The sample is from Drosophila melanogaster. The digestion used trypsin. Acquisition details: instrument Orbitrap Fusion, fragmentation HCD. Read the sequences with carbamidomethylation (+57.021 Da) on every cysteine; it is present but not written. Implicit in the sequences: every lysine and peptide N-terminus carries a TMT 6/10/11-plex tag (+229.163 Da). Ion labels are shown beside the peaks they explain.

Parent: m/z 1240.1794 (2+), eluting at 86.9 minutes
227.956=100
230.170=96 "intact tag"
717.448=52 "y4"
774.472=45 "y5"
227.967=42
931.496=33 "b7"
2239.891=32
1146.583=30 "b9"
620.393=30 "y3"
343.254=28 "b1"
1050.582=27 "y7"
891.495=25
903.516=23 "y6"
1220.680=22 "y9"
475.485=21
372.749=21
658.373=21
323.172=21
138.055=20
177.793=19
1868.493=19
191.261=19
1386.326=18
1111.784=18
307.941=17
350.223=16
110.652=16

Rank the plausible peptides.
IVTGSEDNTIAVFEGPPFK [very high]

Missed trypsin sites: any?
Count: 0.

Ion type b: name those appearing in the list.
b1, b7 and b9.

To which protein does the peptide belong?
Actin-interacting protein 1 (flr, Q9VU68), residues 168 to 186 (not unique: other genes encoding it, 1).